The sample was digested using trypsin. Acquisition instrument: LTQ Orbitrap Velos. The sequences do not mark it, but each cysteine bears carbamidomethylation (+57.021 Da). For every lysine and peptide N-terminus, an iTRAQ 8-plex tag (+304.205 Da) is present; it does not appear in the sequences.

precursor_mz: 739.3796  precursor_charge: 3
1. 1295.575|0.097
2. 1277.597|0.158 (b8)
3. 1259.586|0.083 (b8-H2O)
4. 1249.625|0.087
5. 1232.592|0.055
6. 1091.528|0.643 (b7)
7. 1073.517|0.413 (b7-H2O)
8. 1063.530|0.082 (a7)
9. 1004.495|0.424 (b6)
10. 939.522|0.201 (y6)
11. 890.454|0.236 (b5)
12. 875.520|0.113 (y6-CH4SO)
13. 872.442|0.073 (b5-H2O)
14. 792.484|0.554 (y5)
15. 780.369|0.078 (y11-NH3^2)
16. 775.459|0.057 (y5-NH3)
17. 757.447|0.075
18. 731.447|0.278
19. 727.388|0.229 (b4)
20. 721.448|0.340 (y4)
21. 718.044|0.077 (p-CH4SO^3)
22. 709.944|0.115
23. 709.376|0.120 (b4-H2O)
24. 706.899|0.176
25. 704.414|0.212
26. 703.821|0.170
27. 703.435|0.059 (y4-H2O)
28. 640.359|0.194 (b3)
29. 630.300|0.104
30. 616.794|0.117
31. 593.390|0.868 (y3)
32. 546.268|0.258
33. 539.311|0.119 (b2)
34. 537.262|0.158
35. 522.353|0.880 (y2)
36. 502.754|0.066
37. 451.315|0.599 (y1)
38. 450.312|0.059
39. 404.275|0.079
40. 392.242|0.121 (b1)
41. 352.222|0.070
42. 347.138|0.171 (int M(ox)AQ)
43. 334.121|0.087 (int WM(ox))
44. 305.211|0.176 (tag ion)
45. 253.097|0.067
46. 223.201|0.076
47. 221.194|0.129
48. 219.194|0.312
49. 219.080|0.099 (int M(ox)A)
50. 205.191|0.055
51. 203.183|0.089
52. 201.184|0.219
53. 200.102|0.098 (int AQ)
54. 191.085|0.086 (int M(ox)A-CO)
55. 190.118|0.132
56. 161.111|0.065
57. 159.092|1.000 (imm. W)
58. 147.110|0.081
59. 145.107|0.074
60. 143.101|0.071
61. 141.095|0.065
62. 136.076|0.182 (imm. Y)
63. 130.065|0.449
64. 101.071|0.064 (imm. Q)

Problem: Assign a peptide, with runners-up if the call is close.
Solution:
#1 SFTSYNSWM(ox)AQAAK (0.99)

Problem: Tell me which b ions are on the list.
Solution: b1, b2, b3, b4, b5, b6, b7 and b8.

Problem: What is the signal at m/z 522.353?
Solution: m/z: 522.353 | Ion: y2 | Description: the last 2 residues (AK), charge 1+

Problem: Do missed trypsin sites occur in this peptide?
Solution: No, none.

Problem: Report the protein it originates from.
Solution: Ancillary SecYEG translocon subunit/Cell division coordinator CpoB TPR domain-containing protein (PTTT1_LOCUS40131, A0A8J9SBI4), residues 163 to 176.